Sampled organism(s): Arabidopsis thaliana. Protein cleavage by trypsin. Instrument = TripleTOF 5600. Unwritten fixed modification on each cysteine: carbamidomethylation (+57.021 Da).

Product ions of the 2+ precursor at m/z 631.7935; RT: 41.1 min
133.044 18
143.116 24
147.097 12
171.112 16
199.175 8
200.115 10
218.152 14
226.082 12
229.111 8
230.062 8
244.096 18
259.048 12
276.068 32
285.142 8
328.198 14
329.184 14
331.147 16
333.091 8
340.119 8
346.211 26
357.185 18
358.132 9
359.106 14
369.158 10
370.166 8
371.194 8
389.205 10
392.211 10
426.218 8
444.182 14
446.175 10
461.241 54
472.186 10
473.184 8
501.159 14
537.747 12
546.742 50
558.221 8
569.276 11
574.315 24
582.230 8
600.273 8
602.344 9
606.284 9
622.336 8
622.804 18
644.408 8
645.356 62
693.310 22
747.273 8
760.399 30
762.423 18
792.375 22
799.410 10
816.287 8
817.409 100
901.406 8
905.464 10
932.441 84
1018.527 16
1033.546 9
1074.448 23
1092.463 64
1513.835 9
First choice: GLCDGDALDQAK
Conf.: 99%
Mods: only the fixed ones | Elemental formula: C50H83N15O21S | Calculated monoisotopic mass: 1261.5609 Da | Precursor error: +9.2 ppm | Backbone bonds with an ion: 9 of 11 | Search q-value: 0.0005 | Precursor neutral mass: 1261.572 Da
Matched peaks:
ion	m/z
y2	218.152
y3	346.211
y4	461.241
y5	574.315
y6	645.356
y7	760.399
y8	817.409
y9	932.441
y10	1092.463
y10++	546.742
b2	171.112
b3	331.147
b4	446.175
y3-H2O	328.198
y3-NH3	329.184
y8-H2O	799.410
y10-H2O	1074.448
a2	143.116
internal DQ	244.096
internal CD	276.068
internal CDG	333.091
immonium C(cam)	133.044